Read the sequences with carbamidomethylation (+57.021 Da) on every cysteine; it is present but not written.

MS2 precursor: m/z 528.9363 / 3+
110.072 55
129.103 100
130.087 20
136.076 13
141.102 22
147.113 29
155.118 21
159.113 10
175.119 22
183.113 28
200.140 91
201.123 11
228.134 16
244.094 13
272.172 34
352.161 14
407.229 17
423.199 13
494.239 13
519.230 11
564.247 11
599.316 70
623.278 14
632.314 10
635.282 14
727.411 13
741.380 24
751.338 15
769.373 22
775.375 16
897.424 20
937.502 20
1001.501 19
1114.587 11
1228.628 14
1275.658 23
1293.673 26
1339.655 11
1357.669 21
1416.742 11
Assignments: 147.113 y1 | 407.229 y3 | 1001.501 y8 | 1114.587 y9 | 1228.628 y10 | 1357.669 y11 | 228.134 b2 | 129.103 y1-H2O | 130.087 y1-NH3 | 937.502 y8-CH4SO | 1293.673 y11-CH4SO | 1339.655 y11-H2O | 200.140 a2 | 110.072 Imm-H | 136.076 Imm-Y
Call: NIENLGHRPM(ox)PYK (confidence 0.99)
Modifications: oxidation on M10
Calculated monoisotopic mass: 1583.7878 Da
Error: -0.5 ppm
Bonds covered: 6 of 12
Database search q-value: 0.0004
From protein: Small ribosomal subunit protein bS6m (LOC118263382, Q95UN1)
Measured neutral mass: 1583.787 Da
Order not fixed by the main ion series: N1-I2, G6-M10, P11-Y12

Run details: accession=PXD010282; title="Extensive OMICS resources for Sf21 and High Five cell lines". Species listed for the study: Spodoptera frugiperda and Trichoplusia ni. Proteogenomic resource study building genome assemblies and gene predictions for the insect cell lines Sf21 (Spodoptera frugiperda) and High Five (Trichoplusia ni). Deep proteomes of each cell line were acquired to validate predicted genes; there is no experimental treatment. Sample conditions: strain: Sf21; material: cells; extract: tryptic peptides, high pH reversed-phase prefractionated; method: MaxQuant Andromeda peak list, HCD FTMS. The peptides come from proteins digested with trypsin. Note that fragments of known charge are reported as if singly charged.